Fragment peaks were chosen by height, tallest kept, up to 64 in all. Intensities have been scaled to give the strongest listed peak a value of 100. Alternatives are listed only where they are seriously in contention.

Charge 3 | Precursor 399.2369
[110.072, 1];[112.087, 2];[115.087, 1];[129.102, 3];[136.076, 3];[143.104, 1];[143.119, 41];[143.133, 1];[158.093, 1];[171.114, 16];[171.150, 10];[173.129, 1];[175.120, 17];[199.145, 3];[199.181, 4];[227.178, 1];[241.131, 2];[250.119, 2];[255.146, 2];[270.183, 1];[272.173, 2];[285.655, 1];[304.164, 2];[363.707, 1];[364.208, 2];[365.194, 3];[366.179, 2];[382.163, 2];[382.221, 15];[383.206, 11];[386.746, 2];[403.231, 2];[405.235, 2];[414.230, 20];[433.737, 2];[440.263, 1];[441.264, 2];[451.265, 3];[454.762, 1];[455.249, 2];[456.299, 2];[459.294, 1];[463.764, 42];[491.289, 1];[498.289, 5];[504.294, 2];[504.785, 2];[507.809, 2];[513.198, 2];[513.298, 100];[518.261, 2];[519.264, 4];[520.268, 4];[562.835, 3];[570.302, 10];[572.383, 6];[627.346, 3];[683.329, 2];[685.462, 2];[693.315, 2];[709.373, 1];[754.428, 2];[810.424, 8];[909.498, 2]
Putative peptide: AVVVTRPNSPR, probability 99%
Modifications: none
Elemental formula: C51H90N18O15
Precursor mass error: +4.6 ppm
Explained intensity: 72%
Backbone bonds with an ion: 8 of 10
Protein match: tetrahydrofolate synthase (SAMN02745219_01502, A0A1M6FKJ0)
Identified fragments: 175.120: y1; 272.173: y2; 570.302: y5; 285.655: y5 2+; 363.707: y6 2+; 414.230: y7 2+; 463.764: y8 2+; 513.298: y9 2+; 562.835: y10 2+; 171.114: b2; 270.183: b3; 158.093: y1-NH3; 255.146: y2-NH3; 709.373: y6-NH3; 810.424: y7-NH3; 909.498: y8-NH3; 454.762: y8-H2O 2+; 455.249: y8-NH3 2+; 504.294: y9-H2O 2+; 504.785: y9-NH3 2+; 143.119: a2; 171.150: internal VV-CO; 199.145: internal VV; 112.087: Imm-R-NH3

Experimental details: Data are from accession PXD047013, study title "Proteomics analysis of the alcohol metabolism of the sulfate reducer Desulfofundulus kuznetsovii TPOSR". Source organism: Desulfofundulus sp. TPOSR. Sample conditions: strain: TPOSR (DSM 110707); genome: GCF_011393055.1; material: cells; treatment: lactate (20 mM) as electron donor; time: mid-exponential phase. Enzymatic digestion was performed using trypsin. Tandem mass spectra were obtained on Orbitrap Exploris 480 by means of HCD fragmentation.